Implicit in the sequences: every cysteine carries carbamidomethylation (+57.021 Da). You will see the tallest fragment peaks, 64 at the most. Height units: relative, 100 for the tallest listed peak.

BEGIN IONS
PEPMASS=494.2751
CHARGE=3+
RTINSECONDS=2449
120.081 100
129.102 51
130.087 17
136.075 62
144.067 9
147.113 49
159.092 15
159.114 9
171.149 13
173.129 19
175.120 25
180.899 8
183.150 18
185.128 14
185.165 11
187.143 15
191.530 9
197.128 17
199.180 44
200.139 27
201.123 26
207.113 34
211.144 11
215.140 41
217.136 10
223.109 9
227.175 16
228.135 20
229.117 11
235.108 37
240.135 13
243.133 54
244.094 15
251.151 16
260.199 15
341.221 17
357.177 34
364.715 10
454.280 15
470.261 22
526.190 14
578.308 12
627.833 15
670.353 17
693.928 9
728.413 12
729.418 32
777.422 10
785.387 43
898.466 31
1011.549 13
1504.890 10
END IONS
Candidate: LENLLIDSEGHIK - 99%
PTMs: none
Elemental formula: C65H109N17O22
Calculated monoisotopic mass: 1479.7933 Da
Precursor mass error: +6.9 ppm
Intensity explained: 36%
Cleavages seen: 9 of 12
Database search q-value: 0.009
Precursor neutral mass: 1479.803 Da
Order not fixed by the main ion series: L1-E2, S8-E9, G10-H11
Fragment matches: 129.102: y1-H2O | 130.087: y1-NH3 | 147.113: y1 | 215.140: a2 | 243.133: b2 | 260.199: y2 | 341.221: internal-NLL | 357.177: b3 | 454.280: y4 | 470.261: b4 | 670.353: y6 | 785.387: y7 | 898.466: y8 | 1011.549: y9

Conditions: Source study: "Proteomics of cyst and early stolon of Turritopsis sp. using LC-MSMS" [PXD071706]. Digestion of the proteins employed trypsin. Instrument and fragmentation method: LTQ Orbitrap, HCD.